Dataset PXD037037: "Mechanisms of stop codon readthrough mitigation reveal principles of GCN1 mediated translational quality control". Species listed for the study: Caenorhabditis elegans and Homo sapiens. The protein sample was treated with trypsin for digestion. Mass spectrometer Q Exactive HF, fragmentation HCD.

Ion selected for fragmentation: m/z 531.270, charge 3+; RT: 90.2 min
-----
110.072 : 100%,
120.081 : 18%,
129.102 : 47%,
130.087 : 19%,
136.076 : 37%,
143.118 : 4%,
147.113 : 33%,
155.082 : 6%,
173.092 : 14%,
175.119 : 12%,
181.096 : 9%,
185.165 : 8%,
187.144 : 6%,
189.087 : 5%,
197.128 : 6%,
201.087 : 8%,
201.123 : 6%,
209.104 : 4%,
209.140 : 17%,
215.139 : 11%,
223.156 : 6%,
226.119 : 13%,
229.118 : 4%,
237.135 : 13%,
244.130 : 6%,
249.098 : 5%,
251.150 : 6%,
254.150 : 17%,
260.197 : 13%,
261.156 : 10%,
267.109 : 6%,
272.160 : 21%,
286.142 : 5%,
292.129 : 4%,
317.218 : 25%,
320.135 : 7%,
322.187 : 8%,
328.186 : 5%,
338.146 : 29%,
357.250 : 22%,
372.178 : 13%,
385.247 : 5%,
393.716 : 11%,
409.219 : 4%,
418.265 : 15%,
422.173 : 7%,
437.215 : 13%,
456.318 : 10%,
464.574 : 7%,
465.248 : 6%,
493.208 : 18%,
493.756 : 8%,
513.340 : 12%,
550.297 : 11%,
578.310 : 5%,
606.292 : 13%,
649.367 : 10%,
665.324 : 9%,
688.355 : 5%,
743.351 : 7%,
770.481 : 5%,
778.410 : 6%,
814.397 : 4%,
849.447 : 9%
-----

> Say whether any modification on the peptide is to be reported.
Reportable modification: yes; carbamidomethylation on C12 and deamidation on N13.

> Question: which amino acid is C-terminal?
Lysine (K).

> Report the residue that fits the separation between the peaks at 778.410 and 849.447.
The interval measures 71.037 and matches alanine (A), residue mass 71.037.

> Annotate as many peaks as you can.
147.11	y1
422.17	y3
493.21	y4
606.29	y5
743.35	y6
372.18	y6²⁺
464.57	y12³⁺
201.09	b2
338.15	b3
437.22	b4
550.30	b5
665.32	b6
778.41	b7
849.45	b8
493.76	b9²⁺
129.10	y1-H2O
130.09	y1-NH3
244.13	y2-H2O
320.14	b3-H2O
173.09	a2
409.22	a4
201.12	internal LD-CO
209.10	internal AH
209.14	internal HV-CO
223.16	internal HI-CO
229.12	internal LD
237.14	internal HV
249.10	internal EH-H2O
251.15	internal HI
267.11	internal EH
322.19	internal LAH
328.19	internal VLD
465.25	internal HVLD
110.07	H immonium

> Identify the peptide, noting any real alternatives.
{"AEHVLDLAHIAC(+57.02)N(+0.98)K": "fairly confident"}